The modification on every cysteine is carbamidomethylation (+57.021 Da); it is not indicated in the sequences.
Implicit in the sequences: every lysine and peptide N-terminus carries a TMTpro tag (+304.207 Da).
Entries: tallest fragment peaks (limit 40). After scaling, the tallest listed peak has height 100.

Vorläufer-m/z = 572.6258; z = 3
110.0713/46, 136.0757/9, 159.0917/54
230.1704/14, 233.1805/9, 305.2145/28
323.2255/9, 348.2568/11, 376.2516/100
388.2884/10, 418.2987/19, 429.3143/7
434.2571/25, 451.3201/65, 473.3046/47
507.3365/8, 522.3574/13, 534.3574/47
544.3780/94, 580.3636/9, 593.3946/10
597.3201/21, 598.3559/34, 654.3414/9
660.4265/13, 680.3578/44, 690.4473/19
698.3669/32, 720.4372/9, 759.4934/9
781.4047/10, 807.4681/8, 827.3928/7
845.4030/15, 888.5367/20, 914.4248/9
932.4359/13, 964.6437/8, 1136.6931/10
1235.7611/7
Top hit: EYTM[+15.9949]SWM[+15.9949]K (prob. 0.99)
Modifications: oxidation on M4 and oxidation on M7
Monoisotopic mass: 1714.8556 Da
Error: +0.0 ppm
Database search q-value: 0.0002
Protein: NAD-dependent protein deacetylase sirtuin-2 (Sirt2, Q5RJQ4)
Protein positions: 166-173
Observed mass: 1714.856 Da
Stretches of unproven order: none
Assigned peaks: y1 = 451.3201; imm W = 159.0917; y2-CH4SO = 534.3574; b3-H2O = 680.3578; y2 = 598.3559; b3 = 698.3669; tag ion = 305.2145; b1 = 434.2571; b2 = 597.3201; b4 = 845.4030; b5 = 932.4359; b4-CH4SO = 781.4047; imm Y = 136.0757; y3-CH4SO = 720.4372; b5-H2O = 914.4248; y4-CH4SO = 807.4681; b4-H2O = 827.3928

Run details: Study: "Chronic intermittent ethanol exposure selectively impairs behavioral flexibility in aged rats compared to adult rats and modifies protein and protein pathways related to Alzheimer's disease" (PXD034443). The sample analysed here came from Rattus norvegicus. The sample: material: hippocampus; time: aged (70 weeks old at start); tmt mix: ethanol gavage and water gavage rats; fraction: 7. The proteins underwent trypsin digestion. The mass spectrometer was Q Exactive HF.